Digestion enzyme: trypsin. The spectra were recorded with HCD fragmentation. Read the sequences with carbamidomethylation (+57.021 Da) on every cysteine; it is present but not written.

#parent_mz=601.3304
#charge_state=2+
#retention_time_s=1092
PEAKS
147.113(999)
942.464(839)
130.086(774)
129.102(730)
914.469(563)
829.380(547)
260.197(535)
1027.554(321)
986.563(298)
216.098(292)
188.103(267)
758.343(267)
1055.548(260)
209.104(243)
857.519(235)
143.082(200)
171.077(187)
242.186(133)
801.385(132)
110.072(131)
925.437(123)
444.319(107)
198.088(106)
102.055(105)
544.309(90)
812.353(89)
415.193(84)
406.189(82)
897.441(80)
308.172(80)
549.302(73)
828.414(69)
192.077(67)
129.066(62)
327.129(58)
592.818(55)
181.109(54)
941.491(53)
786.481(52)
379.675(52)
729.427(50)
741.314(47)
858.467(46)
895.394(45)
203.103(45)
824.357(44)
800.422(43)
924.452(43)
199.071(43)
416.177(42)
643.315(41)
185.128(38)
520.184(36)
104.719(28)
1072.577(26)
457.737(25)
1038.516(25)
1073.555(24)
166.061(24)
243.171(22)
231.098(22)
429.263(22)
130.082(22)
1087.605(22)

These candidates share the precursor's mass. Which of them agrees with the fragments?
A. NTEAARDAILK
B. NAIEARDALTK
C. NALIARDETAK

Option A. For the b and y ions, the match counts are 18 for A, 4 for B and 4 for C.

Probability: 99%
Annotated peaks: 147.113 [y1] | 260.197 [y2] | 444.319 [y4] | 786.481 [y7] | 857.519 [y8] | 429.263 [y8^2] | 986.563 [y9] | 1087.605 [y10] | 544.309 [y10^2] | 216.098 [b2] | 416.177 [b4] | 643.315 [b6] | 758.343 [b7] | 379.675 [b7^2] | 829.380 [b8] | 415.193 [b8^2] | 942.464 [b9] | 1055.548 [b10] | 129.102 [y1-H2O] | 130.086 [y1-NH3] | 242.186 [y2-H2O] | 243.171 [y2-NH3] | 198.088 [b2-H2O] | 199.071 [b2-NH3] | 327.129 [b3-H2O] | 741.314 [b7-NH3] | 812.353 [b8-NH3] | 406.189 [b8-H2O^2] | 924.452 [b9-H2O] | 925.437 [b9-NH3] | 1038.516 [b10-NH3] | 188.103 [a2] | 801.385 [a8] | 914.469 [a9] | 1027.554 [a10] | 592.818 [precursor-NH3^2] | 143.082 [internal-AA] | 185.128 [internal-AI] | 203.103 [internal-TE-CO] | 231.098 [internal-TE] | 102.055 [immonium E]